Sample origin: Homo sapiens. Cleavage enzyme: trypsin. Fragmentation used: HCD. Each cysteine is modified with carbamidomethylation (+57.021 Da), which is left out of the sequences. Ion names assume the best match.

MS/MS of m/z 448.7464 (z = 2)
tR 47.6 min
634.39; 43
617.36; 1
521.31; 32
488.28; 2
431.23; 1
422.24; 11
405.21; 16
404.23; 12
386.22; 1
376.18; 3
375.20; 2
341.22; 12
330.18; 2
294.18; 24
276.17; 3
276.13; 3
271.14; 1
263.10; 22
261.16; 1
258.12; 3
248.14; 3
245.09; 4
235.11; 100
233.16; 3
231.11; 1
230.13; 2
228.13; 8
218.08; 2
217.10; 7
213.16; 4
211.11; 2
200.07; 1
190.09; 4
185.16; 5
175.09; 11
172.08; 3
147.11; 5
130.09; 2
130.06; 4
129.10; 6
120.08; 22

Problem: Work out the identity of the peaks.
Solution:
m/z 147.11: y1
m/z 294.18: y2
m/z 422.24: y3
m/z 521.31: y4
m/z 261.16: y4^2
m/z 634.39: y5
m/z 263.10: b2
m/z 376.18: b3
m/z 129.10: y1-H2O
m/z 130.09: y1-NH3
m/z 276.17: y2-H2O
m/z 404.23: y3-H2O
m/z 405.21: y3-NH3
m/z 617.36: y5-NH3
m/z 245.09: b2-H2O
m/z 235.11: a2
m/z 185.16: internal-LV-CO
m/z 213.16: internal-LV
m/z 228.13: internal-VQ
m/z 248.14: internal-QF-CO
m/z 276.13: internal-QF
m/z 341.22: internal-LVQ
m/z 375.20: internal-VQF
m/z 488.28: internal-FLVQ
m/z 120.08: immonium F

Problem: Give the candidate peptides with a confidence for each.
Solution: DFLVQFK, 99%

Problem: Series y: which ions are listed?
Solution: y1, y2, y3, y4 and y5.

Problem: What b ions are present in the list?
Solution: b2 and b3.